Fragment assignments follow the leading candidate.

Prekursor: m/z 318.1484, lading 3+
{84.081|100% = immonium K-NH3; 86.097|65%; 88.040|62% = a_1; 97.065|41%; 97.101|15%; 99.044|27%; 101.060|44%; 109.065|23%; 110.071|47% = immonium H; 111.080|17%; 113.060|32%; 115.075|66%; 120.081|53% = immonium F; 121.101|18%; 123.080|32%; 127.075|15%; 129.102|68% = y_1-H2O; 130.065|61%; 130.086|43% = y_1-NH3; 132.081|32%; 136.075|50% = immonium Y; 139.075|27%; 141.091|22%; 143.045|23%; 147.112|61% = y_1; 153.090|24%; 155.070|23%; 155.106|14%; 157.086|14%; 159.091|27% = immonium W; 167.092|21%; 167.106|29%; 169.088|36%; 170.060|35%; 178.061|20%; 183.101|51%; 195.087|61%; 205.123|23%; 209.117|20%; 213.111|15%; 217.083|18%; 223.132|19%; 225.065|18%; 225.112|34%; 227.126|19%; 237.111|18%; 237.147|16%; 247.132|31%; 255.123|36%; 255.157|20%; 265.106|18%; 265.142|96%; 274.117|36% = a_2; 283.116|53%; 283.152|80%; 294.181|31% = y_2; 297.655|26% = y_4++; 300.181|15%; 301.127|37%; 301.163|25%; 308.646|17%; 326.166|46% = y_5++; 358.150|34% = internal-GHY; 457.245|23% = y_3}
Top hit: DWGHYFK (high)
Elemental formula: C47H57N11O11 | Monoisotopic mass: 951.4239 Da | Mass error: -0.6 ppm | Bond coverage: 5 of 6 | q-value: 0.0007 | From protein: Keratin, type I cytoskeletal 18 (Krt18, P05784) | Species: Mus musculus | Measured neutral mass: 951.423 Da | Residues the ladder does not order: D1-W2

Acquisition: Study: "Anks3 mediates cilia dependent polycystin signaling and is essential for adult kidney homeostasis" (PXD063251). Species of origin: Mus musculus. Experimental condition: strain: Pkd1 flox/flox; Pax8rtTA; TetOCre; material: primary kidney cell culture; extract: anti-Anks3 immunoprecipitate, 75 kDa gel band. Proteins were cut into peptides with trypsin. Acquisition instrument: Q Exactive Plus.